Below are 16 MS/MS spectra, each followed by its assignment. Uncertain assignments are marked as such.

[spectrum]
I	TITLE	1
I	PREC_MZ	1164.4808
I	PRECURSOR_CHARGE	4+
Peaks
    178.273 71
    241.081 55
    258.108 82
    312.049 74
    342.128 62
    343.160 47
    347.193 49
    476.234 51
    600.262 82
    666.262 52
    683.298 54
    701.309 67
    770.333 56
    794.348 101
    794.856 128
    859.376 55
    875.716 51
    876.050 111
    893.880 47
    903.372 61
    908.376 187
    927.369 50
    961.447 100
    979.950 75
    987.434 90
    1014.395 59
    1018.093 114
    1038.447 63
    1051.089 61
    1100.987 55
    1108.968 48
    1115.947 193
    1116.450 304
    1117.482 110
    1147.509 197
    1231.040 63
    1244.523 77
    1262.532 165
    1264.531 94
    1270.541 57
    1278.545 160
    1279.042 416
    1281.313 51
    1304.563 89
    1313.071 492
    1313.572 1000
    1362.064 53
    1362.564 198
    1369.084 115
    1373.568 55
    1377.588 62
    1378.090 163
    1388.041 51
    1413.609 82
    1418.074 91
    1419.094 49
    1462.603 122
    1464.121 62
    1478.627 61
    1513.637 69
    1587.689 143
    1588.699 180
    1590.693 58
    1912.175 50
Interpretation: unidentified

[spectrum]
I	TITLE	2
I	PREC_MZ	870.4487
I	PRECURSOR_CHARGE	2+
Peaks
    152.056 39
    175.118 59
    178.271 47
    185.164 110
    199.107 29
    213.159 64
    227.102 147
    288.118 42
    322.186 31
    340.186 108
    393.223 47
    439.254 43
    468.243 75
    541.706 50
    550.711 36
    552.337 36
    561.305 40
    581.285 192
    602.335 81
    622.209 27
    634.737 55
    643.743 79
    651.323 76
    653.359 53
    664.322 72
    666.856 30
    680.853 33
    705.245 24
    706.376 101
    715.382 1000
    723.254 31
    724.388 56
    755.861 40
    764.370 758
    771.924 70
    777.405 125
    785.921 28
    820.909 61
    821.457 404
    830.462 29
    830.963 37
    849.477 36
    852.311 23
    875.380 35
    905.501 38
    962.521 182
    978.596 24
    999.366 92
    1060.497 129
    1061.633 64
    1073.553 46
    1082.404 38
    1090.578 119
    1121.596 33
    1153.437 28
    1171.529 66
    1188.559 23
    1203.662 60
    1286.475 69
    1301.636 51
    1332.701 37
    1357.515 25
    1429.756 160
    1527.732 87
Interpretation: VLPELQGKLT(+79.97)GMAFR
Confidence: 99%
Formula: C75H127N20O23PS; Bonds covered: 11 of 14
Peaks accounted for: y13-98^2 715.38; y13^2 764.37; p-98^2 821.46; y5 581.29; y9-98 962.52; y13-98 1429.76; internal PE 227.10; y9 1060.50; y7-98 777.41; y10-98 1090.58; a2 185.16; internal LPE 340.19; y13 1527.73; y11-98^2 602.34; y11^2 651.32; internal PELQ 468.24; y6-98 664.32; y14-98^2 771.92; y10-17 1171.53; b2 213.16; b10-98 1061.63; y14^2 820.91; y11-98 1203.66; y1 175.12; internal PELQGK 653.36; y11 1301.64; y3 393.22; b4 439.25; y13-17^2 755.86; y8-98 905.50; y12-98 1332.70; b5 552.34; y7 875.38; y2 322.19; y12-98^2 666.86; internal PE-28 199.11; b9 978.60; y10 1188.56

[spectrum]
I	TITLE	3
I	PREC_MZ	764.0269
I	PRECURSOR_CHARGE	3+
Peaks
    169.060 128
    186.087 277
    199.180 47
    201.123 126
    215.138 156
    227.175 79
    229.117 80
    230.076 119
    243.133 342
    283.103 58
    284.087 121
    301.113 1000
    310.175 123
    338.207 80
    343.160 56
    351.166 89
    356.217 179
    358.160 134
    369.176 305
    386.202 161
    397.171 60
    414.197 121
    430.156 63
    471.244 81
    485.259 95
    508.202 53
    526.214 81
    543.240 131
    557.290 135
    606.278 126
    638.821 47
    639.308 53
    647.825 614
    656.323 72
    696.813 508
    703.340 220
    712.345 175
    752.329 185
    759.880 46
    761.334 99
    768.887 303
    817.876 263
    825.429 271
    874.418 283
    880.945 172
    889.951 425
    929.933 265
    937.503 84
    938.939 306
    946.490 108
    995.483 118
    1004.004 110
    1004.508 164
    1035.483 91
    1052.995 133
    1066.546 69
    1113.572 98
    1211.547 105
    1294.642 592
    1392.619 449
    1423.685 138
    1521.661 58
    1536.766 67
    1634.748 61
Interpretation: ANDIEILEPMESLRS(+79.97)TTKY
Confidence: 40%
Lower-ranked matches: ANDIEILEPMESLRST(+79.97)TKY, probability 20%; ANDIEILEPMES(+79.97)LRSTTKY, probability 15%; ANDIEILEPMESLRSTT(+79.97)KY, probability 15%
These differ only in where the modification sits.
Peaks accounted for, assuming the first: b3 301.11; y11-98^2 647.83; y11-98 1294.64; y11^2 696.81; y11 1392.62; y15-98^2 889.95; internal IE 243.13; y15^2 938.94; y13-98^2 768.89; y14^2 874.42; b2 186.09; y14-98^2 825.43; y15-18^2 929.93; y13^2 817.88; y12-18^2 752.33; internal IEI 356.22; y12-98^2 712.35; y17-98^2 isotope 1004.51; a4 386.20; internal IE-28 215.14; y12-98 1423.69; internal DIE 358.16; y17^2 1053.00; b5 543.24; b2-17 169.06; internal SL 201.12; y2 310.18; b3-17 284.09; b4 414.20; internal ND 230.08; y17-98^2 1004.00; y16-98^2 946.49; y12^2 761.33; internal EILE 485.26; y8 1035.48; y8-98 937.50; internal DIEI 471.24; b5-17 526.21; internal DI 229.12; internal IEI-18 338.21; internal IL 227.18; b6 656.32; y9-98 1066.55; y13-98 1536.77; y13 1634.75; b4-17 397.17; y12 1521.66; b3-18 283.10; internal NDI 343.16; internal IL-28 199.18

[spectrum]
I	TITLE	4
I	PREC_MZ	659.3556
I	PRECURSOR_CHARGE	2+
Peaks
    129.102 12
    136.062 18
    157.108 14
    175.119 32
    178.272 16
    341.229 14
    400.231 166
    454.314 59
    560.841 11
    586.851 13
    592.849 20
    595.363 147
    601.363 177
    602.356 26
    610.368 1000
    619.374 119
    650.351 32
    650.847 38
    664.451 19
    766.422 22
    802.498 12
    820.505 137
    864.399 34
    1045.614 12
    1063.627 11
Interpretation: RLAIPISS(+79.97)PQR
Confidence: 90%
Lower-ranked matches: RLAIPIS(+79.97)SPQR, probability 10%
These differ only in where the modification sits.
Formula: C54H97N18O18P; Bonds covered: 5 of 10
Peaks accounted for, assuming the first: p-98^2 610.37; y3 400.23; b8-98 820.51; b4 454.31; p-17^2 650.85; y7 864.40; y1 175.12; p-18^2 650.35; y7-98 766.42; b6 664.45; b3 341.23; y1-18 157.11; b10-98 1045.61; y10-98 1063.63

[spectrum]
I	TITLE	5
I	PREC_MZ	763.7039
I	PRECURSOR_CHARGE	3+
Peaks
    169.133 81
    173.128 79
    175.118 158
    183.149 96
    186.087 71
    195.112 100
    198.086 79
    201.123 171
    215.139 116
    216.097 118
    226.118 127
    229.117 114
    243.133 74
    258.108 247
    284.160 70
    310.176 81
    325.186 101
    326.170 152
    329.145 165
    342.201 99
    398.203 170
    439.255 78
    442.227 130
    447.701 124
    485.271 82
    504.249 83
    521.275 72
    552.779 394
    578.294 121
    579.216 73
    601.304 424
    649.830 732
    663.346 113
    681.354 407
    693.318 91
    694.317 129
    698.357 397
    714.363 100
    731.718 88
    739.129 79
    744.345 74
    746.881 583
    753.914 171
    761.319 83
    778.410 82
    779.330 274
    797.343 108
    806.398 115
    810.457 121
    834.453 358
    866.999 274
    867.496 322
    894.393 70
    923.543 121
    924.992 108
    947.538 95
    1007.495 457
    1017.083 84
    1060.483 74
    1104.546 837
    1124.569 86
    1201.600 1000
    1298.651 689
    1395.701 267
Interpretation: unassigned

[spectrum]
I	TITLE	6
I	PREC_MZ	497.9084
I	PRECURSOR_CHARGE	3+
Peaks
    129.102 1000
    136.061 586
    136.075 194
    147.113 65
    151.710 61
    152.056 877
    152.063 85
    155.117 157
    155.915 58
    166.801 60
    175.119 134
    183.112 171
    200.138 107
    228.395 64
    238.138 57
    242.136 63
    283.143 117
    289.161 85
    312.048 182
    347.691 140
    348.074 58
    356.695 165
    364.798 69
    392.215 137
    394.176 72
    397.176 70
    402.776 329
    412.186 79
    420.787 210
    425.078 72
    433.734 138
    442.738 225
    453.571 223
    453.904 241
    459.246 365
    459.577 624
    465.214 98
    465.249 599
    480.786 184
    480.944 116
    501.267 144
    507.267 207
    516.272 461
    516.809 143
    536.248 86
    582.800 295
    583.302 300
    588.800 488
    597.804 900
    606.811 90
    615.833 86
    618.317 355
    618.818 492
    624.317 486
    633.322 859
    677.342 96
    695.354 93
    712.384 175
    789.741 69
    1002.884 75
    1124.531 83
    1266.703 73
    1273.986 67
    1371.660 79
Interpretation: KAYFTAPS(+79.97)SQRR
Confidence: 50%
Lower-ranked matches: KAYFTAPSS(+79.97)QRR, probability 50%
These differ only in where the modification sits.
Peaks accounted for, assuming the first: y10-98^2 597.80; y11-98^2 633.32; p-98^3 465.25; y9-98^2 516.27; y8-98^2 442.74; immonium Y 136.08; y6-98 712.38; b2-17 183.11; y6-98^2 356.70; y7-98^2 392.22; y1 175.12; b2 200.14; internal YFT 412.19; internal YFT-18 394.18; y6-17^2 397.18

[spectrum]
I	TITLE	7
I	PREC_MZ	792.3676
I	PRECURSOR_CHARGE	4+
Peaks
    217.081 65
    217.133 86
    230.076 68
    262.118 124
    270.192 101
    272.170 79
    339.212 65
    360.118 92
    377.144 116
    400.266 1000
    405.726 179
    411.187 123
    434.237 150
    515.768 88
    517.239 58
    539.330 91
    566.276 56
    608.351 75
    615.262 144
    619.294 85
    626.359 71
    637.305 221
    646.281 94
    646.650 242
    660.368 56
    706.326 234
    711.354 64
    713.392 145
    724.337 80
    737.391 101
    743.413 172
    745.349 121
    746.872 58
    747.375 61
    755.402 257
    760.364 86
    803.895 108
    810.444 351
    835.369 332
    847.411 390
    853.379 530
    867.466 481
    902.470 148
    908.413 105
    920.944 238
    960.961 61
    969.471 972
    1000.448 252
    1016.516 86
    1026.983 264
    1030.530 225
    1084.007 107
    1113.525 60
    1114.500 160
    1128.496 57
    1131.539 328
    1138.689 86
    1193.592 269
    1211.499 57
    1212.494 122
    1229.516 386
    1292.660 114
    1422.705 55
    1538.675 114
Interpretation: RLS(+79.97)SLSEFNDPFSNAEVYYGPPTDPRK
Confidence: 80%
Lower-ranked matches: RLSS(+79.97)LSEFNDPFSNAEVYYGPPTDPRK, probability 20%
These differ only in where the modification sits.
Peaks accounted for, assuming the first: y3 400.27; y17^2 969.47; b7 853.38; y8 867.47; y15^2 847.41; b10 1229.52; y7 810.44; b7-18 835.37; b10-98 1131.54; y10 1193.59; y18^2 1026.98; b7-98 755.40; b8 1000.45; y17^3 646.65; y16^2 920.94; b6-18 706.33; y9 1030.53; b5 637.31; y7^2 405.73; b9 1114.50; y8^2 434.24; b8-98 902.47; y6 713.39; b10^2 615.26; internal FN 262.12; internal PPTD 411.19; b10-17 1212.49; internal FND 377.14; y11 1292.66; y14^2 803.90; y19^2 1084.01; b2 270.19; internal PFSNAE 646.28; b5-98 539.33; y9^2 515.77; b9-98 1016.52; b5-18 619.29; b6 724.34; b6-98 626.36; internal ND 230.08; internal SE 217.08; b3-98 339.21; y12^2 711.35; y17-17^2 960.96; y13^2 isotope 747.38; internal PFSNA 517.24; y13^2 746.87; b10-18 1211.50; b10-98^2 566.28

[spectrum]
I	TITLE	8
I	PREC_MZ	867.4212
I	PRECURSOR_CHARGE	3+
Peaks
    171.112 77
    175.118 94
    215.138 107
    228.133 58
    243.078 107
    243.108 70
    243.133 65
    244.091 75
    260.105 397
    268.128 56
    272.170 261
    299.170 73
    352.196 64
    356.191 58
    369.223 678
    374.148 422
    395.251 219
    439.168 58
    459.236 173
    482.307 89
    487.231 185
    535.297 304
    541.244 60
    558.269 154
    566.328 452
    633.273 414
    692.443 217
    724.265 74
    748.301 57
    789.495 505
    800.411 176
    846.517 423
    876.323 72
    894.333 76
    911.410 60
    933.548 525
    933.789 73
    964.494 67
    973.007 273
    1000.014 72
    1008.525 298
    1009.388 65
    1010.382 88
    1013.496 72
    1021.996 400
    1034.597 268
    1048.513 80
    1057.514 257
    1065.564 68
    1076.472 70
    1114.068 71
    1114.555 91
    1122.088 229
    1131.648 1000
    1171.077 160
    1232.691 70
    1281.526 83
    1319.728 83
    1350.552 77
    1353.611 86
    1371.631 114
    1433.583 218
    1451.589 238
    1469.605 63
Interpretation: MQNIAPSRS(+79.97)SESTPTSGPPLLPPR
Confidence: 40%
Lower-ranked matches: MQNIAPSRSS(+79.97)ESTPTSGPPLLPPR, probability 30%; MQNIAPS(+79.97)RSSESTPTSGPPLLPPR, probability 25%
These differ only in where the modification sits.
Peaks accounted for, assuming the first: y11 1131.65; y3 369.22; y9 933.55; y7 789.50; y11^2 566.33; y8 846.52; b3 374.15; y19^2 1022.00; b2 260.11; y20-98^2 1008.53; y19-98^2 973.01; y10 1034.60; y2 272.17; y20^2 1057.51; b13-18 1451.59; y22-98^2 1122.09; y7^2 395.25; y6 692.44; b4 487.23; a4 459.24; y22^2 1171.08; b5 558.27; b13-98 1371.63; b2-17 243.08; y1 175.12; y4 482.31; y13 1319.73; b11 1281.53; y20-18^2 1048.51; b12-18 1350.55; internal PSRS(+79.97)SE 724.27; internal NIA 299.17; y12 1232.69; internal QN 243.11; y3-17 352.20; b13 1469.61; b5-17 541.24; internal NI 228.13; internal QNI 356.19

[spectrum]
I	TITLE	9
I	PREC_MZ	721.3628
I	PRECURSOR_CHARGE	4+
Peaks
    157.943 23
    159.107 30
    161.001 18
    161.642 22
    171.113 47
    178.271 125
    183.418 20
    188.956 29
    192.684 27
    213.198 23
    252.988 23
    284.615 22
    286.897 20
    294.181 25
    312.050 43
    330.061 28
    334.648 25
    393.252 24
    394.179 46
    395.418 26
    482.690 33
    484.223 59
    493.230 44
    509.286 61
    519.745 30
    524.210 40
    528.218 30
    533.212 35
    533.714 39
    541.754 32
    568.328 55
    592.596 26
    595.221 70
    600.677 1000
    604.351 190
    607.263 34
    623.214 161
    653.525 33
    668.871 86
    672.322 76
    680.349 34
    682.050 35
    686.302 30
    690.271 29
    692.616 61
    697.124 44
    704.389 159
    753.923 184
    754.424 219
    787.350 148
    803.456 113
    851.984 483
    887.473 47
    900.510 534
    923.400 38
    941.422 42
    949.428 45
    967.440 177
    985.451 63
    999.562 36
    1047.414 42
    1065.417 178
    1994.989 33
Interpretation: no peptide assigned

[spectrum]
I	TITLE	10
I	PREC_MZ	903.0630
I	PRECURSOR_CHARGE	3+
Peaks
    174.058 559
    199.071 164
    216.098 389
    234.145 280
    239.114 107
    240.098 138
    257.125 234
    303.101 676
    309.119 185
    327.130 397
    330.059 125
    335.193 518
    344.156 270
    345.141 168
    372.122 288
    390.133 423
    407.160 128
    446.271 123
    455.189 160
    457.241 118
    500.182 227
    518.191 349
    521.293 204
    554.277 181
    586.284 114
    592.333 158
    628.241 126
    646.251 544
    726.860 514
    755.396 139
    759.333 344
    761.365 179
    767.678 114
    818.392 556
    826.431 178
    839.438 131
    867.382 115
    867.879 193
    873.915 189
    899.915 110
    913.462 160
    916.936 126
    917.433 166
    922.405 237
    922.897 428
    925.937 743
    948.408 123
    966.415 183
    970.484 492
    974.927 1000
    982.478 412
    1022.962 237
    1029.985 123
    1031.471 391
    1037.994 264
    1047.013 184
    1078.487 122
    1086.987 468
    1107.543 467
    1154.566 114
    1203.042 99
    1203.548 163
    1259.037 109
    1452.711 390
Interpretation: (+42.01)-MESQQLSQNS(+79.97)PTFHGSAYASVTSK
Confidence: 99%
Formula: C111H172N31O44PS; Bonds covered: 17 of 23
Peaks accounted for: y18^2 974.93; y18-98^2 925.94; b2 303.10; b1 174.06; y16-98^2 818.39; b5 646.25; y3 335.19; y14^2 726.86; y10 970.48; y20-17^2 1086.99; y11 1107.54; y17-17^2 922.90; b3 390.13; y19-98^2 982.48; internal ESQ-18 327.13; y19^2 1031.47; y14 1452.71; internal SQ 216.10; b4 518.19; b6 759.33; b3-18 372.12; y2 234.15; internal SQQ 344.16; y17-18^2 922.41; y19-17^2 1022.96; internal QQ 257.13; b4-18 500.18; y5 521.29; y16^2 isotope 867.88; y18-17^2 966.42; y11^2 554.28; y15-98^2 761.37; y8 826.43; internal ESQ 345.14; y22^2 isotope 1203.55; y9 913.46; y6 592.33; y7 755.40; b5-18 628.24; internal SQQL 457.24; y16^2 867.38; y22^2 1203.04

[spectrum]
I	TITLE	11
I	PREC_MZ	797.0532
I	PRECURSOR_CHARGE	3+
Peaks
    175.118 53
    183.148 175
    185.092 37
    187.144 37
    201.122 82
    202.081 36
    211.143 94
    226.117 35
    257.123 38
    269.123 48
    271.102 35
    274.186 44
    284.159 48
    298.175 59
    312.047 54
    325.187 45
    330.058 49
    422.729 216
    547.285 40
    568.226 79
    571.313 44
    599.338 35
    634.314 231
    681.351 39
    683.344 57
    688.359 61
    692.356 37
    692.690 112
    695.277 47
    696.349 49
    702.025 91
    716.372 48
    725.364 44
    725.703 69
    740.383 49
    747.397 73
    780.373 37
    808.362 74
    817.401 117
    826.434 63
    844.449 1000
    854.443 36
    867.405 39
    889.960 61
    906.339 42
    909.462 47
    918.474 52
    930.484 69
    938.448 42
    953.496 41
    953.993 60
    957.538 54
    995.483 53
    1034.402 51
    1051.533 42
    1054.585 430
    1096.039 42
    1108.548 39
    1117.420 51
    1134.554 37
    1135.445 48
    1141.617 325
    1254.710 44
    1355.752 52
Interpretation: SNS(+79.97)FYNLQTISPIPISGSEVR
Confidence: 85%
Lower-ranked matches: S(+79.97)NSFYNLQTISPIPISGSEVR, probability 10%
These differ only in where the modification sits.
Formula: C102H162N27O37P; Bonds covered: 13 of 20
Peaks accounted for, assuming the first: y8 844.45; y10 1054.59; y11 1141.62; y6 634.31; y8^2 422.73; internal PI-28 183.15; internal PI 211.14; internal IS 201.12; b7-98 808.36; y7 747.40; y8-18 826.43; internal ISP 298.18; y9 957.54; y1 175.12; y13 1355.75; b8 1034.40; b9-18 1117.42; b9 1135.45; b6-98 695.28; y2 274.19; y11^2 571.31; y12 1254.71; b7 906.34; y5 547.29; internal SP 185.09; b2 202.08; b3-98 271.10

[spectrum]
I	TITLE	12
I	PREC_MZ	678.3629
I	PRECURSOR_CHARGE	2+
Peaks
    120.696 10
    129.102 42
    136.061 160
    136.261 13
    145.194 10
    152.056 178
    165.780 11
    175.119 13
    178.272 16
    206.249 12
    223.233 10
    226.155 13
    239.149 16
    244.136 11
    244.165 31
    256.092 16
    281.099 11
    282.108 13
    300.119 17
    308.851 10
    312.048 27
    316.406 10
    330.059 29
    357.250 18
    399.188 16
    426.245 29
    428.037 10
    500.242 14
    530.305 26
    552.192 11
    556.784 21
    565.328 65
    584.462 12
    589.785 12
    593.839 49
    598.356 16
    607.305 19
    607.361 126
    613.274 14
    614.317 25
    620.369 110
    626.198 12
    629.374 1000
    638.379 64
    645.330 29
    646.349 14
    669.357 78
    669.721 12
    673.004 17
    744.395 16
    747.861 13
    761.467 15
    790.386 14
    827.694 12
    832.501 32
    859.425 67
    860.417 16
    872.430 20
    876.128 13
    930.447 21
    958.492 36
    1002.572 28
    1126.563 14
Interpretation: VRT(+79.97)SATFRLPK
Confidence: 60%
Lower-ranked matches: VRTS(+79.97)ATFRLPK, probability 40%
These differ only in where the modification sits.
Peaks accounted for, assuming the first: p-98^2 629.37; p-18^2 669.36; y1-18 129.10; y7 832.50; y2 244.17; b4-98 426.25; y9-98 1002.57; b9^2 556.78; y3 357.25; b2-17 239.15; y6 761.47; b8^2 500.24; y2-18 226.16

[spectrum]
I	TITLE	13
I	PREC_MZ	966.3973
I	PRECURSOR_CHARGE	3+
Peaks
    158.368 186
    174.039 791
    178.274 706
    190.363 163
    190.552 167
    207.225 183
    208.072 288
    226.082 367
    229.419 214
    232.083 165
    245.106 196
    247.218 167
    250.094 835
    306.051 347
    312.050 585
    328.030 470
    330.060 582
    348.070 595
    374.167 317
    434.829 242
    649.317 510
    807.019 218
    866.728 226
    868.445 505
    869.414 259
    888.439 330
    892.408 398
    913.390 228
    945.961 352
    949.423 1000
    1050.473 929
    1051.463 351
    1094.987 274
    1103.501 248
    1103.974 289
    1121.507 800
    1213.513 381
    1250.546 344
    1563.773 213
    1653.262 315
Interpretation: no reliable match

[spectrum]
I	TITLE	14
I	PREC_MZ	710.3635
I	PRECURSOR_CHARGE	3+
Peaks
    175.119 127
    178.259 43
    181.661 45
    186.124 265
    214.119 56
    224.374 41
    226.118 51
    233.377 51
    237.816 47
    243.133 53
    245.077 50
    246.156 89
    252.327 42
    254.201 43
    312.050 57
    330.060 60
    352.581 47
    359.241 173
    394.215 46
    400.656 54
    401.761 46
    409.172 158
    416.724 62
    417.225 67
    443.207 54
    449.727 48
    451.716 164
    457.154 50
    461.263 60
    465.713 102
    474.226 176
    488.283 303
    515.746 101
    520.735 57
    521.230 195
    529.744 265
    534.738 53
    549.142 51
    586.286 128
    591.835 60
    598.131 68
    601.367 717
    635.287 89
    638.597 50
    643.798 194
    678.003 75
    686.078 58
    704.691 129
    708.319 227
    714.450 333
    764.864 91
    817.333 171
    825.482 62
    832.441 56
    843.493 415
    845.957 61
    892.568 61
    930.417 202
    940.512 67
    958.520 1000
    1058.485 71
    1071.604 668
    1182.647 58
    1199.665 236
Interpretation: NVKHS(+79.97)GNIQLDEIIEIAR
Confidence: 99%
Formula: C88H150N27O32P; Bonds covered: 12 of 17
Peaks accounted for: y8 958.52; y5 601.37; y9 1071.60; y7 843.49; y6 714.45; y4 488.28; a2 186.12; b9^2 529.74; y10 1199.67; b12^2 708.32; b8 930.42; b9-17^2 521.23; b11^2 643.80; y3 359.24; b7 817.33; b7^2 409.17; p-17^3 704.69; b10^2 586.29; y1 175.12; b8^2 465.71; b13^2 764.86; y2 246.16; b11-17^2 635.29; b9 1058.49; y8-18 940.51; y7-18 825.48; b8-98^2 416.72; b4-18 461.26; y10-17 1182.65; b9-18^2 520.74; b8-98 832.44; b2 214.12; b7-17^2 400.66; internal EI 243.13; internal DE 245.08

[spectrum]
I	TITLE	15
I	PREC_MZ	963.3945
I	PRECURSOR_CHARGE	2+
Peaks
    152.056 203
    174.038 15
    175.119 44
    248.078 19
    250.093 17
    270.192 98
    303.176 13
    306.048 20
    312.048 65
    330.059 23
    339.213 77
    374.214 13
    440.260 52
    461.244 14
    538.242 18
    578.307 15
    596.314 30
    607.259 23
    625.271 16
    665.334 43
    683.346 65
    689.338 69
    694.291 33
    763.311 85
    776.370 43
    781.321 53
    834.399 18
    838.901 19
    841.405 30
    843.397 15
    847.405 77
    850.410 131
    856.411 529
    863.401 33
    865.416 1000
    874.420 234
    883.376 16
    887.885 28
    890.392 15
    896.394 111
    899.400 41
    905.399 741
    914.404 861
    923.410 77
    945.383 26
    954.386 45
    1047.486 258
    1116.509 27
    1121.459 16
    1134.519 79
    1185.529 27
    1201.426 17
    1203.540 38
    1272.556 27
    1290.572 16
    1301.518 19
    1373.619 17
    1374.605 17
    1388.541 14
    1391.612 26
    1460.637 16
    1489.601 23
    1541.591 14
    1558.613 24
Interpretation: RLS(+79.97)TSS(+79.97)SPSSSPMSAQR
Confidence: 80%
Lower-ranked matches: RLS(+79.97)TSSS(+79.97)PSSSPMSAQR, probability 15%
These differ only in where the modification sits.
Peaks accounted for, assuming the first: p-98^2 914.40; y10 1047.49; b2 270.19; y11 1134.52; b3-98 339.21; y6 689.34; b7-98 781.32; b4-98 440.26; p-18^2 954.39; y1 175.12; y7 776.37; y12-98 1203.54; b6-98 694.29; y8 863.40; y11-18 1116.51; y14-98 1391.61; y15-98 1558.61; b5-18 607.26; y14 1489.60; y12 1301.52; b4 538.24; y13-98 1290.57; b5 625.27; y4 461.24; y13 1388.54; y3 374.21; y2 303.18

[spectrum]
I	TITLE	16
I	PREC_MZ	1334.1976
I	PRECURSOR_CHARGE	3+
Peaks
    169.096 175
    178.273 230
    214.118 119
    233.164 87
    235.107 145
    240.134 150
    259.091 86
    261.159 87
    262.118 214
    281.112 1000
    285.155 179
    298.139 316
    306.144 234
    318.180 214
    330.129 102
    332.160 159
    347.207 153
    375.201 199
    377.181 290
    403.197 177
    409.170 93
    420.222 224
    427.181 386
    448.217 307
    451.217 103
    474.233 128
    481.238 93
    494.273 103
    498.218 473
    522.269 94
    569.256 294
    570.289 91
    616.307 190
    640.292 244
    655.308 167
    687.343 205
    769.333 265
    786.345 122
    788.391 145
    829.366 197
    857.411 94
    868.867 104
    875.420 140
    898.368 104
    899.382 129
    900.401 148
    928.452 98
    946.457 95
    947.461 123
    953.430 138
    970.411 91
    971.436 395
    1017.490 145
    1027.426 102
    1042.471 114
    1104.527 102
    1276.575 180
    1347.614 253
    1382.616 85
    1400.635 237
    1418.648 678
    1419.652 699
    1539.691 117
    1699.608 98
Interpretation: unidentified

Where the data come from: Species in the dataset: Saccharomyces cerevisiae and Homo sapiens. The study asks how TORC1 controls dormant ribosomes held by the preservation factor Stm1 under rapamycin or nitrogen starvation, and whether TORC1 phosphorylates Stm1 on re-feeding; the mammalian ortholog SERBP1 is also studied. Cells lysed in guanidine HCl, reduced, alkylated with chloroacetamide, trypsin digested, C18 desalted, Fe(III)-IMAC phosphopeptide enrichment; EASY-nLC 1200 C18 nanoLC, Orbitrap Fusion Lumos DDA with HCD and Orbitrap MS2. The mass spectrometer was Orbitrap Fusion Lumos.